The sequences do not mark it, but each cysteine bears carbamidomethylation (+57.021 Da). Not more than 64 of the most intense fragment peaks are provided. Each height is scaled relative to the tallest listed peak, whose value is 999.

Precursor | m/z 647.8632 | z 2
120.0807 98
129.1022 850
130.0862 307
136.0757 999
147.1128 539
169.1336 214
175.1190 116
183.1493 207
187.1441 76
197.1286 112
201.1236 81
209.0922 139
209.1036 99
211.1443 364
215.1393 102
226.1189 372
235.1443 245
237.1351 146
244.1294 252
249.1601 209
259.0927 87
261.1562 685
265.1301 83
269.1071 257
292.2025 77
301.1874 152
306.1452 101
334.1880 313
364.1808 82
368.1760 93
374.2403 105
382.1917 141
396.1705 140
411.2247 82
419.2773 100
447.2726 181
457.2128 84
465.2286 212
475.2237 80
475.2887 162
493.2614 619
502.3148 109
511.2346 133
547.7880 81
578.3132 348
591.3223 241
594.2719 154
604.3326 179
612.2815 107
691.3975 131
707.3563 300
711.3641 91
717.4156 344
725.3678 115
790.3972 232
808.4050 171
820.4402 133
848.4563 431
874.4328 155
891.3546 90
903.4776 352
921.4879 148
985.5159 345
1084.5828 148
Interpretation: IPVHMIETINK, 99%
Chemical formula: C58H99N15O16S
Calculated mass: 1293.7115 Da
Precursor mass error: +0.3 ppm
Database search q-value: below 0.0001
Source protein: RNA polymerase sigma factor SigA (rpoD, D5RBS4)
Precursor neutral mass: 1293.712 Da
Residues whose order the peaks leave open: none
Peak labels: y1 = 147.1128, y2 = 261.1562, y3 = 374.2403, y4 = 475.2887, y5 = 604.3326, y6 = 717.4156, y7 = 848.4563, y8 = 985.5159, y8++ = 493.2614, y9 = 1084.5828, y10++ = 591.3223, b2 = 211.1443, b4 = 447.2726, b5 = 578.3132, b6 = 691.3975, b7 = 820.4402, b8 = 921.4879, y1-H2O = 129.1022, y1-NH3 = 130.0862, y2-NH3 = 244.1294, b3-H2O = 292.2025, b8-H2O = 903.4776, a2 = 183.1493, a4 = 419.2773, PV-CO internal = 169.1336, TI-CO internal = 187.1441, PV internal = 197.1286, TI internal = 215.1393, VH internal = 237.1351, HM internal = 269.1071, PVH internal = 334.1880, VHM internal = 368.1760, HMI internal = 382.1917, PVHM internal = 465.2286, MIET internal = 475.2237, HMIE internal = 511.2346, PVHMIE internal = 707.3563

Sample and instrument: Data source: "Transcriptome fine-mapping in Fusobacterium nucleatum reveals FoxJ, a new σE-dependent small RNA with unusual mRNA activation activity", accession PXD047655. Organism of origin: Fusobacterium nucleatum subsp. nucleatum ATCC 23726. Experimental condition: strain: ATCC 23726; material: cells; genome: NZ_CP028109.1. The proteins had been digested by trypsin. Spectra were recorded on Orbitrap Fusion using HCD fragmentation.